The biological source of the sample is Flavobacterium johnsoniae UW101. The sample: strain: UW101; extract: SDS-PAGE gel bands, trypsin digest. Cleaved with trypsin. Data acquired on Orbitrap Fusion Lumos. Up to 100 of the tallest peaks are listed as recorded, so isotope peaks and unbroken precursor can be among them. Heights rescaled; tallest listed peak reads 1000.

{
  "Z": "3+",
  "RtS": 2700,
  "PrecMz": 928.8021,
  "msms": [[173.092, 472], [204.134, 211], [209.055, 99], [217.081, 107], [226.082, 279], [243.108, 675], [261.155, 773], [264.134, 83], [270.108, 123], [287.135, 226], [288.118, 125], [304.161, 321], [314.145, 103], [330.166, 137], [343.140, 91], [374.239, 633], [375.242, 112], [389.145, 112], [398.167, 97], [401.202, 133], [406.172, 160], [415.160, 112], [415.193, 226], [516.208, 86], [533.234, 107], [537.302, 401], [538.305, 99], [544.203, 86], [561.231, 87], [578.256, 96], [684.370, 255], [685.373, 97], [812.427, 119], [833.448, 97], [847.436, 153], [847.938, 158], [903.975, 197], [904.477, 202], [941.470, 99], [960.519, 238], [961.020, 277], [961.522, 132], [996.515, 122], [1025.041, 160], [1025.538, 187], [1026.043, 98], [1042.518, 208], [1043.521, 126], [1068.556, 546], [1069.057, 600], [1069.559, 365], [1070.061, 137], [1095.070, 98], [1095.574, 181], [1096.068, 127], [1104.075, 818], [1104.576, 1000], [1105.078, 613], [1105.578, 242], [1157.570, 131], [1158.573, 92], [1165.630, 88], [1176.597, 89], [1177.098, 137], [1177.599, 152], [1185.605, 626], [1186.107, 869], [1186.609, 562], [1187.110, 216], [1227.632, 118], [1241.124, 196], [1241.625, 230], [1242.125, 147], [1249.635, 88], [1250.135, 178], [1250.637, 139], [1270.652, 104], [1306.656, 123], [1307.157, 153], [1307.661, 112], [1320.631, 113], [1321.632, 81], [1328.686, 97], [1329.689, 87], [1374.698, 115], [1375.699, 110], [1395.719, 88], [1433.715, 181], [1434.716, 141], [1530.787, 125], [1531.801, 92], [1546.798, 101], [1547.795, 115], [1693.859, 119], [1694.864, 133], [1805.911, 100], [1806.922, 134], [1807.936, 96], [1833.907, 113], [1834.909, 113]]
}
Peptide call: TANQYASELIYRFGKTEQFYLGGK
How sure: confident, 99%
Bonds covered: 19 of 23
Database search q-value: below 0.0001
Protein's organism: Flavobacterium johnsoniae
Order not shown by the fragments: T1-A2, Y11-R12, G14-K15, G23-K24
Peak labels:
204.13 y2
261.16 y3
374.24 y4
537.30 y5
684.37 y6
812.43 y7
941.47 y8
1042.52 y9
1227.63 y11
1374.70 y12
1693.86 y14
847.44 y14^2
903.98 y15^2
960.52 y16^2
1025.04 y17^2
1068.56 y18^2
1104.08 y19^2
1185.61 y20^2
1249.64 y21^2
1306.66 y22^2
173.09 b2
287.14 b3
415.19 b4
578.26 b5
1095.07 y19-H2O^2
1176.60 y20-H2O^2
1241.12 y21-NH3^2
270.11 b3-NH3
398.17 b4-NH3
561.23 b5-NH3
217.08 internal SE
243.11 internal NQ
288.12 internal ASE
314.15 internal ANQ
330.17 internal SEL
401.20 internal ASEL
406.17 internal NQY
375.24 y4 13C
538.31 y5 13C
685.37 y6 13C
847.94 y14^2 13C
904.48 y15^2 13C
961.02 y16^2 13C
961.52 y16^2 13C2
1025.54 y17^2 13C
1026.04 y17^2 13C2
1043.52 y9 13C
1069.06 y18^2 13C
1069.56 y18^2 13C2
1070.06 y18^2 13C3
1095.57 y19-H2O^2 13C
1096.07 y19-H2O^2 13C2
1104.58 y19^2 13C
1105.08 y19^2 13C2
1105.58 y19^2 13C3
1177.10 y20-H2O^2 13C
1177.60 y20-H2O^2 13C2
1186.11 y20^2 13C
1186.61 y20^2 13C2
1187.11 y20^2 13C3
1241.63 y21-NH3^2 13C
1242.13 y21-NH3^2 13C2
1250.14 y21^2 13C
1250.64 y21^2 13C2
1307.16 y22^2 13C
1307.66 y22^2 13C2
1375.70 y12 13C
1694.86 y14 13C